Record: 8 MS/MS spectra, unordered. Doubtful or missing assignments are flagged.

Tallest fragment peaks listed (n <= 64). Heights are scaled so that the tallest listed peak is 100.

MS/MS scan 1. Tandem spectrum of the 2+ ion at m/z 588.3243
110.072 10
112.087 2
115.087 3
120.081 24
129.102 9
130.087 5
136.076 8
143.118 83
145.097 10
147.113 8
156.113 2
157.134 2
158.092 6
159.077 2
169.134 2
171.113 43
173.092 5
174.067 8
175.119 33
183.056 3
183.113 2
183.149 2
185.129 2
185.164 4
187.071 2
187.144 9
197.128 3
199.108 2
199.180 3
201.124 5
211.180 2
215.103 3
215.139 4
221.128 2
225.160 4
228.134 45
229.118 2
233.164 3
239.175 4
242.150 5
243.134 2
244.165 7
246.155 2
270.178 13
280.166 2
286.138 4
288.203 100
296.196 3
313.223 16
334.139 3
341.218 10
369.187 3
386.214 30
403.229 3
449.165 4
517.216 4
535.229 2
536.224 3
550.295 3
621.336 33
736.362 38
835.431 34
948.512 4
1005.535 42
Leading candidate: AVGLVDAFDLR
Certainty: uncertain, 50%
Lower-ranked matches: AVGLVDAFDIR (uncertain, 50%)
Leucine and isoleucine cannot be told apart here.
Peak annotations under the best match:
ion	m/z
y1+	175.119
y2+	288.203
y3+	403.229
y4+	550.295
y5+	621.336
y6+	736.362
y7+	835.431
y8+	948.512
y9+	1005.535
b2+	171.113
b3+	228.134
b4+	341.218
y1-NH3+	158.092
a2+	143.118
a4+	313.223
internal DA-CO	159.077
internal DA	187.071
internal DL-CO	201.124
internal VD	215.103
internal DL	229.118
internal VDA	286.138
internal DAF	334.139
internal DAFD	449.165
imm. R-NH3	112.087
imm. F	120.081

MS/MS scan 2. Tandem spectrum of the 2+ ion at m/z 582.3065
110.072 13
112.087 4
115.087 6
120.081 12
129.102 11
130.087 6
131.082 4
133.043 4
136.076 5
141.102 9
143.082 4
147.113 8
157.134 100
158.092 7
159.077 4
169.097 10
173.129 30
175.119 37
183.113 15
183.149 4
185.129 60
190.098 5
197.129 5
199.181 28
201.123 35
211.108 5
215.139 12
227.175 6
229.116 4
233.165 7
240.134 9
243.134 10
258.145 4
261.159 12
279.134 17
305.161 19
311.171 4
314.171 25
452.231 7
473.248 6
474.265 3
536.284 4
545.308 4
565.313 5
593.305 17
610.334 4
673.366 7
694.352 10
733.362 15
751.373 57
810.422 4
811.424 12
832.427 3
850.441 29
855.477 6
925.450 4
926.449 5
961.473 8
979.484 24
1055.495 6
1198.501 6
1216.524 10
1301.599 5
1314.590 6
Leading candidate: AIEVGTGTRPY
Certainty: secure, 99%
Peak annotations:
ion	m/z
y2+	279.134
y4+	536.284
y5+	593.305
y6+	694.352
y7+	751.373
y8+	850.441
y9+	979.484
b2+	185.129
b3+	314.171
y7-H2O+	733.362
y8-H2O+	832.427
y9-H2O+	961.473
a2+	157.134
internal GT-CO	131.082
internal GT	159.077
internal EV-CO	201.123
internal EV-H2O	211.108
internal IE-CO	215.139
internal EV	229.116
internal VGT-H2O	240.134
internal IE	243.134
internal VGT	258.145
imm. R-NH3	112.087
imm. Y	136.076

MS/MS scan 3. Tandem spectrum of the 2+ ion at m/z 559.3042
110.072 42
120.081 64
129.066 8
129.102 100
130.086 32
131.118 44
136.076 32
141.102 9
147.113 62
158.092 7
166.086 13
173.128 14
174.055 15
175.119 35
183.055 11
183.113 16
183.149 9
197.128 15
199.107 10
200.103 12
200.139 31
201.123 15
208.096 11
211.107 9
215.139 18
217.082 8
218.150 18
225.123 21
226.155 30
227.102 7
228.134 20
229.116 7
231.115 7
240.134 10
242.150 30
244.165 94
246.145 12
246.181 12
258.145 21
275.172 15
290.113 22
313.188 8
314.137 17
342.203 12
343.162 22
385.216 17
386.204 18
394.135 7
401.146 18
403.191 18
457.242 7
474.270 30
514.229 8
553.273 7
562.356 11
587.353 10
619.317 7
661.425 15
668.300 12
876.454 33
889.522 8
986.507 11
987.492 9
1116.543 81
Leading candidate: IQAW[Dioxidation]IAQQK
Certainty: probable, 90%
Peak annotations:
ion	m/z
y1+	147.113
y2+	275.172
y4+	474.270
y5+	587.353
y7+	876.454
b2+	242.150
b3+	313.188
y1-H2O+	129.102
y1-NH3+	130.086
y2-NH3+	258.145
y3-NH3+	386.204
y4-NH3+	457.242
y8-NH3+	987.492
b2-NH3+	225.123
b4-NH3+	514.229

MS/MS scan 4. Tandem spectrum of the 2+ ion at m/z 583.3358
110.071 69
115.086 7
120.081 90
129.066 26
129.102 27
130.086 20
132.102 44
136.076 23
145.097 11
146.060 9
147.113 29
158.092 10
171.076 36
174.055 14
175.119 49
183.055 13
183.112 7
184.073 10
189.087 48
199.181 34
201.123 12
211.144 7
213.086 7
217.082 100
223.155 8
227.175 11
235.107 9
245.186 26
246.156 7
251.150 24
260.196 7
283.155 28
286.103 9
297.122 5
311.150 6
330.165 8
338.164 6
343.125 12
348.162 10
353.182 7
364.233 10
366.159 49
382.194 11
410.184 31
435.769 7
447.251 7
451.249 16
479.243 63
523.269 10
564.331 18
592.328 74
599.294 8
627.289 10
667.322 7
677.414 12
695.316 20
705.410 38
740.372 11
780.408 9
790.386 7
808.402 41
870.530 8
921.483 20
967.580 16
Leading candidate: TDLPMHLLLL
Certainty: secure, 99%
Peak annotations:
ion	m/z
y1+	132.102
y2+	245.186
b2+	217.082
b3+	330.165
b6+	695.316
b6++	348.162
b7+	808.402
b8+	921.483
y2-H2O+	227.175
b7-H2O+	790.386
a2+	189.087
a6+	667.322
a7+	780.408
internal HLL	364.233
internal PMH	366.159
internal LPMH	479.243
internal PMHLL	592.328
internal PMHLLL	705.410
imm. H	110.071

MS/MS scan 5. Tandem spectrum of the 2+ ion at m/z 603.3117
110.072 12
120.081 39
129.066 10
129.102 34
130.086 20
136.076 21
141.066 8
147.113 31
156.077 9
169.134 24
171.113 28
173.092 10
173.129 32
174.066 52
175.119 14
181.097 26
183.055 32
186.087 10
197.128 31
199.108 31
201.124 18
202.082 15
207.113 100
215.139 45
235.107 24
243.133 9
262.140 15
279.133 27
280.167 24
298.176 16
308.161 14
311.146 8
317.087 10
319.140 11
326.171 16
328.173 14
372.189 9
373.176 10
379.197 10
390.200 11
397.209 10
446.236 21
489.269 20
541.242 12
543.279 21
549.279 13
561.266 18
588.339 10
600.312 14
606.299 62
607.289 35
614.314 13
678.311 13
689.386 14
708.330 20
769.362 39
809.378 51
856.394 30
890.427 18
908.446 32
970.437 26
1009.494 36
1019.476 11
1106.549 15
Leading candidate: VPTVTFN[Deamidated]NGQK
Certainty: probable, 85%
Lower-ranked matches: VPTVTFNN[Deamidated]GQK (outside chance, 10%)
The doubt is over which residue is modified.
Peak annotations under the best match:
ion	m/z
y1+	147.113
y4+	446.236
y5+	561.266
y6+	708.330
y7+	809.378
y8+	908.446
y9+	1009.494
y10+	1106.549
b2+	197.128
b3+	298.176
y1-H2O+	129.102
y1-NH3+	130.086
b3-H2O+	280.167
a2+	169.134
imm. F	120.081

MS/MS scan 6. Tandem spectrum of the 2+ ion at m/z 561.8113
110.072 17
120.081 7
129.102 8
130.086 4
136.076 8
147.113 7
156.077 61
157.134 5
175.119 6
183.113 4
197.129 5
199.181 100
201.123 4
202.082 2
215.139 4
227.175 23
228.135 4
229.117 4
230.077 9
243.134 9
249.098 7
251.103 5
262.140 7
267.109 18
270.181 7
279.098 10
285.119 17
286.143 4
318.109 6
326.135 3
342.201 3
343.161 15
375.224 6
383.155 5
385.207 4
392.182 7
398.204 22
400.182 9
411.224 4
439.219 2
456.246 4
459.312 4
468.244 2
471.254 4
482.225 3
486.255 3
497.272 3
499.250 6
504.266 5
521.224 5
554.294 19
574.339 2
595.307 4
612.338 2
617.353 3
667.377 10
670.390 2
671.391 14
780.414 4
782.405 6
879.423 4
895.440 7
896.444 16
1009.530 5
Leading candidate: LLNDLGVLEH
Certainty: secure, 99%
Peak annotations:
ion	m/z
y1+	156.077
y2+	285.119
y3+	398.204
y4+	497.272
y5+	554.294
y6+	667.377
y7+	782.405
y8+	896.444
y9+	1009.530
b2+	227.175
b4+	456.246
y2-H2O+	267.109
y8-NH3+	879.423
b4-NH3+	439.219
a2+	199.181
internal DL-CO	201.123
internal ND-CO	202.082
internal LE-CO	215.139
internal LN	228.135
internal DL	229.117
internal ND	230.077
internal LE	243.134
internal LGV	270.181
internal VLE	342.201
internal LND	343.161
internal DLGV	385.207
internal NDLG	400.182
imm. H	110.072

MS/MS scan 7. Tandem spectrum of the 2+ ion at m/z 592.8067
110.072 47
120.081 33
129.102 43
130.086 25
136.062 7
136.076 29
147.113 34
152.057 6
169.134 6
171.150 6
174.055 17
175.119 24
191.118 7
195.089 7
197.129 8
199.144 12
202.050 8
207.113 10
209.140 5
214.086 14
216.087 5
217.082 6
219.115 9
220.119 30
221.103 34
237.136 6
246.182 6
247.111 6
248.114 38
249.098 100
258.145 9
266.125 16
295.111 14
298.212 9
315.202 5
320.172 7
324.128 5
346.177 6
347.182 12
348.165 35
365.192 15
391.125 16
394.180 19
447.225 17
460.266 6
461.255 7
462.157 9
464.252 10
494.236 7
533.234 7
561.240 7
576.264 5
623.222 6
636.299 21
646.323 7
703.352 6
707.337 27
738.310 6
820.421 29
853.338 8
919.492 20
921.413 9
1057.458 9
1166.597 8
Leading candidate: QHVLAGDW[Dioxidation]VK
Certainty: probable, 90%
Peak annotations:
ion	m/z
y1+	147.113
y2+	246.182
y3+	464.252
y5+	636.299
y6+	707.337
y7+	820.421
y8+	919.492
b2+	266.125
b3+	365.192
y1-H2O+	129.102
y1-NH3+	130.086
y3-NH3+	447.225
b2-H2O+	248.114
b2-NH3+	249.098
b3-H2O+	347.182
b3-NH3+	348.165
b4-H2O+	460.266
b4-NH3+	461.255
b7-H2O+	703.352
internal HV-CO	209.140
internal HV	237.136
internal GDW[Dioxidation]	391.125
imm. H	110.072

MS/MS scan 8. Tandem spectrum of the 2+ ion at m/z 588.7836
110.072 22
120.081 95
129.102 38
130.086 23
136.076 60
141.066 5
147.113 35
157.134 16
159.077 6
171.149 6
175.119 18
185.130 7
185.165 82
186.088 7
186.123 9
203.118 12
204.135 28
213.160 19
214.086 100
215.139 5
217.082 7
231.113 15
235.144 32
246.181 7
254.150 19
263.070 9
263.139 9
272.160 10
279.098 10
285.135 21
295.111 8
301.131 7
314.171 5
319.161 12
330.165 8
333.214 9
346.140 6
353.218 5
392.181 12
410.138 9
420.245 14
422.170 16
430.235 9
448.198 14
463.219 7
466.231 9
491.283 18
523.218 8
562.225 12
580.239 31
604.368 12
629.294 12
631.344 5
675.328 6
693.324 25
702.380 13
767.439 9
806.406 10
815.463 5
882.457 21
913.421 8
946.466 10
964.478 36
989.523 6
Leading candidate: FM[Oxidation]DYLASSVK
Certainty: secure, 99%
Peak annotations:
ion	m/z
y1+	147.113
y2+	246.181
y3+	333.214
y4+	420.245
y5+	491.283
y6+	604.368
y8+	882.457
b2+	295.111
b3+	410.138
y1-H2O+	129.102
y1-NH3+	130.086
b2-CH4SO+	231.113
b3-CH4SO+	346.140
b6-CH4SO+	693.324
internal LAS-H2O	254.150
internal LAS	272.160
internal DYL	392.181
internal DYLA	463.219
imm. F	120.081
imm. Y	136.076

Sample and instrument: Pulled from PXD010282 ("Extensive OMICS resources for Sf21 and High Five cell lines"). The study covers Spodoptera frugiperda and Trichoplusia ni. Digestion was done with trypsin. These are deconvoluted peaks, so an ion of higher charge, the precursor included, can appear at its 1+ m/z.